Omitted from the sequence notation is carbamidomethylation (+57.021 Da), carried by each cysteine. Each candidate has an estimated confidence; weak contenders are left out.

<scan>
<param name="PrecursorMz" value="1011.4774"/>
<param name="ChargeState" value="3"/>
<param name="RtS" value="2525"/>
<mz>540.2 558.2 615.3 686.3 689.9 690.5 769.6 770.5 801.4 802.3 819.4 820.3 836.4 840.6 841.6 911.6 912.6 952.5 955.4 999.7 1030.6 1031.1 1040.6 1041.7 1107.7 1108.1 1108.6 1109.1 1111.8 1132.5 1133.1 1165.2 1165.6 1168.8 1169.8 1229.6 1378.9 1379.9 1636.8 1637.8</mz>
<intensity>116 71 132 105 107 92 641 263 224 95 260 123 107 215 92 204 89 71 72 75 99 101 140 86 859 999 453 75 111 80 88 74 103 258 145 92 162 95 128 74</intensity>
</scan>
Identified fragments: 769.6 -> y8; 840.6 -> y9; 911.6 -> y10; 1040.6 -> y11; 1111.8 -> y12; 1168.8 -> y13; 1378.9 -> y15; 689.9 -> y15++; 1030.6 -> y21++; 1107.7 -> y23++; 1165.2 -> y24++; 1229.6 -> y26++; 819.4 -> b8; 1132.5 -> b23++; 558.2 -> b5-H2O; 615.3 -> b6-H2O; 686.3 -> b7-H2O; 801.4 -> b8-H2O; 955.4 -> b10-H2O; 1636.8 -> b16-H2O; 952.5 -> b19-H2O++; 802.3 -> b8-H2O iso1; 820.3 -> b8 iso1; 841.6 -> y9 iso1; 912.6 -> y10 iso1; 1041.7 -> y11 iso1; 1169.8 -> y13 iso1; 1379.9 -> y15 iso1
Best hit: EPDSM(ox)GADPGPPDEKDPLGAEAAPGALGQVK
Conf.: high, 85%
Alternative assignments: EP(ox)DSMGADPGPPDEKDPLGAEAAPGALGQVK [very low, 5%]
Error: +0.8 ppm | Share of listed intensity explained: 65% | Cleavages seen: 11 of 30 | Protein match: Microprocessor complex subunit DGCR8 (DGCR8, Q8WYQ5) | Position in protein: 394-424 | Precursor neutral mass: 3031.410 Da | Cleavage: one end was not made by the enzyme | Order taken from the database: E1-M5, G6-A7, P9-G10, P11-D16, P17-L18, P24-K31

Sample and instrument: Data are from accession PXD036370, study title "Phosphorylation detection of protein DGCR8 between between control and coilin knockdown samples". The sample was obtained from Homo sapiens. Recorded for this sample: material: DGCR8 protein gel band; genotype: control; extract: in-gel tryptic digest. Proteins were subjected to digestion with trypsin. Spectra were recorded on Orbitrap Fusion using CID fragmentation. Fragment tolerance: 0.5 m/z.